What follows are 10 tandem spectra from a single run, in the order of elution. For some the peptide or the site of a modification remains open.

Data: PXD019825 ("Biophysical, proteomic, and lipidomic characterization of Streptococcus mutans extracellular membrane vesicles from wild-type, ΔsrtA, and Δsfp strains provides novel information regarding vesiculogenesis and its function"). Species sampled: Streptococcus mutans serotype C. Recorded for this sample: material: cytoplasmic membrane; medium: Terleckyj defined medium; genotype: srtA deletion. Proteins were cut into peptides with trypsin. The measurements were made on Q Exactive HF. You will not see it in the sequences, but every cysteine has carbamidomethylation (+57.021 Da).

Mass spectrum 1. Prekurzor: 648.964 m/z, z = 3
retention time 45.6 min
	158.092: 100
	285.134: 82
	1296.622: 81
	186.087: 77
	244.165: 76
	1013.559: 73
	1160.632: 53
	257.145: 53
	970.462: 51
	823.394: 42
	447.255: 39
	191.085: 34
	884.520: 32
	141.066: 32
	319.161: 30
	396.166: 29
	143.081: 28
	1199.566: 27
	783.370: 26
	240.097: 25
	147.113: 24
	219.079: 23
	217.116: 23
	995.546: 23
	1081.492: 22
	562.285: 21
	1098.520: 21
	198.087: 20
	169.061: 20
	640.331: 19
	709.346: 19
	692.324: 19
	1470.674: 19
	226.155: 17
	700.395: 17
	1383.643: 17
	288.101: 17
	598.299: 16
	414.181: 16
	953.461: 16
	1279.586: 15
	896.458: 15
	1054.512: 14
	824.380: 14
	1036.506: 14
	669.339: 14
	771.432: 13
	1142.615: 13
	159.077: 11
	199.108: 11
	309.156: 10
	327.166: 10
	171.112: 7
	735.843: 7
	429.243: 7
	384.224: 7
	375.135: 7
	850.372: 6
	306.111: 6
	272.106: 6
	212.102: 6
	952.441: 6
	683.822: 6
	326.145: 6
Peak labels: 141.07: AS-18 internal, 143.08: AA internal, 147.11: y1, 158.09: a2, 159.08: AS internal, 169.06: b2-17, 171.11: PT-28 internal, 186.09: b2, 191.09: SM-28 internal, 199.11: PT internal, 219.08: SM internal, 240.10: b3-17, 288.10: SMS-18 internal, 306.11: SMS internal, 309.16: PTQ-18 internal, 319.16: y3, 326.15: b4-18, 327.17: PTQ internal, 429.24: y4-18, 447.26: y4, 562.29: y5, 683.82: y12-17(2+), 692.32: y12(2+), 709.35: y6, 735.84: y13(2+), 823.39: y7, 952.44: y8-18, 970.46: y8, 1081.49: y9-17, 1098.52: y9, 1199.57: y10, 1279.59: y11-17, 1296.62: y11, 1383.64: y12, 1470.67: y13
Top hit: NAASMSSPTQFNFDKGDK, almost certain, 99%
Further peaks fit a co-eluting peptide: HFELAANIGTPK (2+, m/z 649.35): 244.17: y2, 285.13: b2, 598.30: b5, 669.34: b6, 700.40: y7, 771.43: y8, 884.52: y9, 896.46: b8, 1013.56: y10, 1160.63: y11

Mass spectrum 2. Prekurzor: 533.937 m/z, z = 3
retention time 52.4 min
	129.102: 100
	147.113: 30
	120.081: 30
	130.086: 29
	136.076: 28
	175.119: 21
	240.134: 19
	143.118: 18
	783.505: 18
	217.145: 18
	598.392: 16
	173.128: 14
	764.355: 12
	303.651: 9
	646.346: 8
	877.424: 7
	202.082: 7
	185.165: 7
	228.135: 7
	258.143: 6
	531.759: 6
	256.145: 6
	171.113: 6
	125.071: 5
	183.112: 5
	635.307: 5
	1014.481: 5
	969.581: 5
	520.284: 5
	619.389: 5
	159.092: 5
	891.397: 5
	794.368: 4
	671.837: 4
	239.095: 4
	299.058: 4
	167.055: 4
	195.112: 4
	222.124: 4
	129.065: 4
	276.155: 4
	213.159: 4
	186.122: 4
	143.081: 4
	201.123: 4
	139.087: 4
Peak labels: 129.10: y1-18, 130.09: y1-17, 147.11: y1, 240.13: b2-18, 258.14: b2, 276.16: y2, 520.28: y4, 531.76: b9-18(2+), 635.31: y5, 671.84: y11(2+), 764.36: y6, 877.42: y7, 1014.48: y8
Top hit: EKSIQHLEDMLEK, highly likely, 90%
Species: Streptococcus mutans

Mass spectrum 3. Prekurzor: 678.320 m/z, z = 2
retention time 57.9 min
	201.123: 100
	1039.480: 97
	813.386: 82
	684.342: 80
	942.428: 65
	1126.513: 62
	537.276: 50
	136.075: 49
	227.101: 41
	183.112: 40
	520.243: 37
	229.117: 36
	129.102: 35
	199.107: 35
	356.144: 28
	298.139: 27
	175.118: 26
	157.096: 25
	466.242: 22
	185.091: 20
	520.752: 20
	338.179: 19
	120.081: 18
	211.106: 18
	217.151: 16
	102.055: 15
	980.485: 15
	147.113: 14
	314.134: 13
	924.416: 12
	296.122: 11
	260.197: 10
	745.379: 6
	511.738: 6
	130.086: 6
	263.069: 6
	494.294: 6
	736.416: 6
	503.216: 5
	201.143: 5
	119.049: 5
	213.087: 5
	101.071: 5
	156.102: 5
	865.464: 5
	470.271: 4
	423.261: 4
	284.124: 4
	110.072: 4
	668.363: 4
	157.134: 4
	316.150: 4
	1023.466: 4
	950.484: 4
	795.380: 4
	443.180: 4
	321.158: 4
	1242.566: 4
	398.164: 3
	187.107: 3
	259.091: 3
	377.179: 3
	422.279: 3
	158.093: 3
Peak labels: 102.06: imm(E), 129.10: y1-18, 130.09: y1-17, 136.08: imm(Y), 147.11: y1, 201.12: a2, 211.11: b2-18, 229.12: b2, 260.20: y2, 423.26: y3, 494.29: y4, 736.42: y6, 865.46: y7, 980.49: y8, 1242.57: y10
Top hit: LDM[+15.9949]DEEIAYIK, highly likely, 90%
Species: Streptococcus mutans
Further peaks fit a co-eluting peptide: EVSPEEFAQYR (2+, m/z 677.82): 175.12: y1, 316.15: b3, 338.18: y2, 466.24: y3, 537.28: y4, 684.34: y5, 813.39: y6, 942.43: y7, 1039.48: y8, 1126.51: y9

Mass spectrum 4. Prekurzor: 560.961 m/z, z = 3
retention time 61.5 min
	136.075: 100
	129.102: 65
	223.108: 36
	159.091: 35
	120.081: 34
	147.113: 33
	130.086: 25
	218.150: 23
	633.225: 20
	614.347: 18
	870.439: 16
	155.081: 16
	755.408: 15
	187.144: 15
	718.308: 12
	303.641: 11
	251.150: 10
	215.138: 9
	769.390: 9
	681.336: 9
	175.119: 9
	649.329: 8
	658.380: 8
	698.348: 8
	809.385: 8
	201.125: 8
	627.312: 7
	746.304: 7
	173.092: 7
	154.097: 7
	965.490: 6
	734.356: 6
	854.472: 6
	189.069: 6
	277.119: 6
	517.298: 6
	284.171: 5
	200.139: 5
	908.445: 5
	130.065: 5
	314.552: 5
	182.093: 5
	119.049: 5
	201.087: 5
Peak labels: 129.10: y1-18, 130.09: y1-17, 147.11: y1, 159.09: imm(W), 182.09: b2-18, 284.17: y2, 627.31: y5, 649.33: y10(2+), 681.34: b6-18, 755.41: y6, 809.39: b7-18, 854.47: y7, 965.49: y8-17
Top hit: QAALWEQVKDDLHK, highly likely, 90%
Species: Streptococcus mutans

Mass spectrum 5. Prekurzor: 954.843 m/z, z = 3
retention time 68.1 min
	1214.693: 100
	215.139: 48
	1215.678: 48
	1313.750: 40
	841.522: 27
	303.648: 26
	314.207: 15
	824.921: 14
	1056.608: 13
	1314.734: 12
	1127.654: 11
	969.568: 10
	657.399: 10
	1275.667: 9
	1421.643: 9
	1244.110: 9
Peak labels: 215.14: b2, 314.21: b3, 657.40: y6, 824.92: b14(2+), 841.52: y8, 969.57: y9, 1056.61: y10, 1127.65: y11, 1214.69: y12, 1244.11: b23-17(2+), 1313.75: y13, 1421.64: b12
Top hit: TLVYQSTRDENNKVSASQAILQGLAR, highly likely, 90%
Species: Streptococcus mutans

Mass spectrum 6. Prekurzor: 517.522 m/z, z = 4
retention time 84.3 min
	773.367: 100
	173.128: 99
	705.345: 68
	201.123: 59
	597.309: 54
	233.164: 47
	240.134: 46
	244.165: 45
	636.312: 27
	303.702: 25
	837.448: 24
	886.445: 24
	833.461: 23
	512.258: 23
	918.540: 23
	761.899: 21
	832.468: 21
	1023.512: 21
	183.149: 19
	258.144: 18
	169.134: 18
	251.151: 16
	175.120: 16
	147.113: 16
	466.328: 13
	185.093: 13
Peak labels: 173.13: SL-28 internal, 175.12: y1, 201.12: SL internal, 240.13: b3-18, 251.15: IH internal, 258.14: b3, 512.26: y8(2+), 597.31: y10(2+), 636.31: y5, 705.35: y12(2+), 761.90: y13(2+), 773.37: y6, 886.45: y7, 1023.51: y8
Top hit: GSLLSSLTDGIHLHTLSCR, almost certain, 99%
Species: Streptococcus mutans

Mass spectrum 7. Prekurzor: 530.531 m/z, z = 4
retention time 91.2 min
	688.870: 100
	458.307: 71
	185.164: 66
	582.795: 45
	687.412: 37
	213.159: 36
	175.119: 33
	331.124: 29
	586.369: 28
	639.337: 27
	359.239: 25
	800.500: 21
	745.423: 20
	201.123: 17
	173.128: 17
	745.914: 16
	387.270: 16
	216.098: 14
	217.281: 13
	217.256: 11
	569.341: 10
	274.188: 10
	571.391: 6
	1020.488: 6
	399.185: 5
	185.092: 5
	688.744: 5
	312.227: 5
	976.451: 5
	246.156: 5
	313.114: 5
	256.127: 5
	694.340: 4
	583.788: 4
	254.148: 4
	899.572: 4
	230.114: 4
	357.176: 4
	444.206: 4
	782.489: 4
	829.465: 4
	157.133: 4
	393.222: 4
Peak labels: 175.12: y1, 216.10: b2, 274.19: y2, 313.11: b3-18, 331.12: b3, 357.18: DIAG internal, 387.27: y3, 444.21: b4, 458.31: y4, 569.34: y5-17, 586.37: y5, 687.41: y6, 782.49: y7-18, 800.50: y7, 899.57: y8
Top hit: TNDIAGDGTTTATVLTQAIVR via the M+1 peak, highly likely, 90%

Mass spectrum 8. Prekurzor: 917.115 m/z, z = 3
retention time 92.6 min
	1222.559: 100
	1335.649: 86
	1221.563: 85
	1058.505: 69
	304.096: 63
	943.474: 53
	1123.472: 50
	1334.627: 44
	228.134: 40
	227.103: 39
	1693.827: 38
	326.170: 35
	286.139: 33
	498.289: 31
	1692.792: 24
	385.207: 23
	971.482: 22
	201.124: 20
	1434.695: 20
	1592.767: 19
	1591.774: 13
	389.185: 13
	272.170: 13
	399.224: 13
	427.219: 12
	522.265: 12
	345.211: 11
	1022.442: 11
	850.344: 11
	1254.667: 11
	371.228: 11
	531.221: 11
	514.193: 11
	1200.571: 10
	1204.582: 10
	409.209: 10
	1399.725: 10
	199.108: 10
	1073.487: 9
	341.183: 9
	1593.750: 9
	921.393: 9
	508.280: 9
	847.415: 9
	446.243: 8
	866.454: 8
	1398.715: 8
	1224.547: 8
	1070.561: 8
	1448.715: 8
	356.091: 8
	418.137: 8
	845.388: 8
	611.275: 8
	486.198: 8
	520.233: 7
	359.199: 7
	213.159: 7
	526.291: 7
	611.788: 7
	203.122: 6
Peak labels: 228.13: b2, 345.21: y3, 971.48: y8, 1070.56: y9, 1204.58: b11-18, 1222.56: b11, 1254.67: y11, 1398.72: y13, 1399.73: y13 13C
Top hit: INYTLNSSTNNEGSALVNLFHDPTK, highly likely, 90%
Species: Streptococcus mutans

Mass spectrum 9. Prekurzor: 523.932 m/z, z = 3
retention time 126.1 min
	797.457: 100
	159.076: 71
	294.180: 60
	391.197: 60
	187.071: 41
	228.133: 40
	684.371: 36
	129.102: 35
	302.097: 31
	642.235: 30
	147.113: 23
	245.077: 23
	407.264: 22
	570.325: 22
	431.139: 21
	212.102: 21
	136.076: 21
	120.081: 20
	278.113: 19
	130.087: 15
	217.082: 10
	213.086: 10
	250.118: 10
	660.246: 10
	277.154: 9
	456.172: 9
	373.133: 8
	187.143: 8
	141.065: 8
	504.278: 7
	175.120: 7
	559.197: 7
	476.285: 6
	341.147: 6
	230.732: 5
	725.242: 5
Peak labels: 120.08: imm(F), 129.10: y1-18, 130.09: y1-17, 136.08: imm(Y), 147.11: y1, 159.08: a2, 187.07: b2, 217.08: DE-28 internal, 228.13: LN internal, 245.08: DE internal, 250.12: NY-28 internal, 277.15: y2-17, 278.11: NY internal, 294.18: y2, 302.10: b3, 373.13: DEQ internal, 391.20: LNY internal, 407.26: y3, 431.14: b4, 504.28: ILNY internal, 559.20: b5, 570.33: y4, 642.24: b6-18, 660.25: b6, 684.37: y5, 797.46: y6
Top hit: DADEQTILNYLFK, almost certain, 99%
Species: Streptococcus mutans

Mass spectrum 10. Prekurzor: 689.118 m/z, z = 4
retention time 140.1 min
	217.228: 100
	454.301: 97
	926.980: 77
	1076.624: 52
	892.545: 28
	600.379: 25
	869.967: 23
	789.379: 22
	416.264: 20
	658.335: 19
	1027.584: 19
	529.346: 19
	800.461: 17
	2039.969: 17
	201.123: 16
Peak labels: 454.30: y4, 658.34: b6, 789.38: b7, 892.55: y8, 1076.62: y10
Top hit: NKGVQMMLDAVVDYLPSPLDIPPIK, about even, 60%; other, about even, 40%